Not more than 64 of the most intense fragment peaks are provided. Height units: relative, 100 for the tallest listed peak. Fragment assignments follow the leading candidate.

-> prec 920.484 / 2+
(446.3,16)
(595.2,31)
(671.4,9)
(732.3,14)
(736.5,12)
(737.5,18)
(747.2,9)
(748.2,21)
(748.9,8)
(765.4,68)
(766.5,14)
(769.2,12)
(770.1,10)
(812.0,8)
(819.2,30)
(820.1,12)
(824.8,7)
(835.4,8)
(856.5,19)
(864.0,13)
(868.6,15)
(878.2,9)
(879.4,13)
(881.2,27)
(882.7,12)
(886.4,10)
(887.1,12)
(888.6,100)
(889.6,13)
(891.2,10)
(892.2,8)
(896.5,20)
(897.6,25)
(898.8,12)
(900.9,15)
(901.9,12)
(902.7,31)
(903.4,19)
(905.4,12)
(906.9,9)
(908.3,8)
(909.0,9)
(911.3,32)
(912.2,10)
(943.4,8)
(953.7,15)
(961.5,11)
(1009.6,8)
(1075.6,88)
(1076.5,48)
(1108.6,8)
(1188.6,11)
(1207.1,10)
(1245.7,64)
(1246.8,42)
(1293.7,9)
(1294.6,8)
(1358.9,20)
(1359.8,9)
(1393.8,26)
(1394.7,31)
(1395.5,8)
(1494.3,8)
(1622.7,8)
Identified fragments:
595.2: b6
732.3: y7
765.4: b8
766.5: b8 isotope
812.0: b16++
879.4: y8
911.3: p-H2O++
943.4: b10-H2O
961.5: b10
1075.6: y10
1076.5: y10 isotope
1108.6: b11
1188.6: y11
1245.7: y12
1246.8: y12 isotope
1358.9: y13
1359.8: y13 isotope
1394.7: a14
1622.7: b16
Best hit: GGTEHLGLPVFNTVAEAK, probability 98%
Modified residues: none | Molecular formula: C82H130N22O26 | Monoisotopic mass: 1838.9527 Da | Source protein: Succinate--CoA ligase [ADP-forming] subunit alpha, mitochondrial (KP509_03G102700, A0A8T2V9Z0) | Taxon: Ceratopteris richardii | Measured neutral mass: 1838.953 Da

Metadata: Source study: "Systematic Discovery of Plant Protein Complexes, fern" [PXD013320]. Species sampled: Ceratopteris richardii. Protein cleavage by trypsin. Mass spectrometer: Orbitrap Fusion. Expect fragment mass errors of up to 0.5 m/z.